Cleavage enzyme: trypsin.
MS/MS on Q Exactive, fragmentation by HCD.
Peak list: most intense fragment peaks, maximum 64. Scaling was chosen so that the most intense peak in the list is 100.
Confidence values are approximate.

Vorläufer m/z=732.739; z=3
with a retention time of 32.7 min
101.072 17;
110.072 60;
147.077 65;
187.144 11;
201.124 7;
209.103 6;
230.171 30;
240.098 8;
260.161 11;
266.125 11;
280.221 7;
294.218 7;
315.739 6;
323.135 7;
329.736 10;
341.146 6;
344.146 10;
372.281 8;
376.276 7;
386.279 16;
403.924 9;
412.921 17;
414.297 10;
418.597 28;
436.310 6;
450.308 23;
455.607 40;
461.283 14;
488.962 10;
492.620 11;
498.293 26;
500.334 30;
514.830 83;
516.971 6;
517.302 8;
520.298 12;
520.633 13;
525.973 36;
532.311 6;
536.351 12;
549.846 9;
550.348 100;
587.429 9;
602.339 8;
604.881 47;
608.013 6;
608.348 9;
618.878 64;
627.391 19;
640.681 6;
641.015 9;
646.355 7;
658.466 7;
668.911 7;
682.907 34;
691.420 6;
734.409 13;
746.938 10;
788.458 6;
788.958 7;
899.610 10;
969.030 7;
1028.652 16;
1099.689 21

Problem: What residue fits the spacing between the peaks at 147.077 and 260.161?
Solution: The gap comes to 113.084. The residue that fits is leucine or isoleucine (L/I), residue mass 113.084.

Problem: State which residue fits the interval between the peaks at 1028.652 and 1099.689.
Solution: The interval measures 71.037 and matches alanine (A), residue mass 71.037.

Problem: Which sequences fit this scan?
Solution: [+229.1629]-K[+229.1629]ALQEAHQQTLDDLQ
Assignment confidence: very strong

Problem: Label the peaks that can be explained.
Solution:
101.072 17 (imm. Q);
110.072 60 (imm. H);
147.077 65 (y1);
187.144 11 (unassigned);
201.124 7 (unassigned);
209.103 6 (int. AH);
230.171 30 (whole tag);
240.098 8 (unassigned);
260.161 11 (y2);
266.125 11 (int. HQ);
280.221 7 (unassigned);
294.218 7 (b1++);
315.739 6 (unassigned);
323.135 7 (unassigned);
329.736 10 (b2++);
341.146 6 (unassigned);
344.146 10 (int. LDD);
372.281 8 (unassigned);
376.276 7 (unassigned);
386.279 16 (b3++);
403.924 9 (unassigned);
412.921 17 (unassigned);
414.297 10 (unassigned);
418.597 28 (unassigned);
436.310 6 (unassigned);
450.308 23 (b4++);
455.607 40 (unassigned);
461.283 14 (unassigned);
488.962 10 (unassigned);
492.620 11 (unassigned);
498.293 26 (unassigned);
500.334 30 (unassigned);
514.830 83 (b5++);
516.971 6 (unassigned);
517.302 8 (unassigned);
520.298 12 (unassigned);
520.633 13 (unassigned);
525.973 36 (unassigned);
532.311 6 (unassigned);
536.351 12 (unassigned);
549.846 9 (unassigned);
550.348 100 (b6++);
587.429 9 (b1);
602.339 8 (unassigned);
604.881 47 (unassigned);
608.013 6 (unassigned);
608.348 9 (unassigned);
618.878 64 (b7++);
627.391 19 (unassigned);
640.681 6 (unassigned);
641.015 9 (unassigned);
646.355 7 (unassigned);
658.466 7 (b2);
668.911 7 (unassigned);
682.907 34 (b8++);
691.420 6 (unassigned);
734.409 13 (unassigned);
746.938 10 (b9++);
788.458 6 (b10-H2O++);
788.958 7 (b10-H2O++ isotope);
899.610 10 (b4);
969.030 7 (b13++);
1028.652 16 (b5);
1099.689 21 (b6)

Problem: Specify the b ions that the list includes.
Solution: b1, b2, b3, b4, b5, b6, b7, b8, b9 and b13.

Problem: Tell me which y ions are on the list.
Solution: y1 and y2.

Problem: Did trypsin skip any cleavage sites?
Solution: No cut occurred after K1, so the count is 1.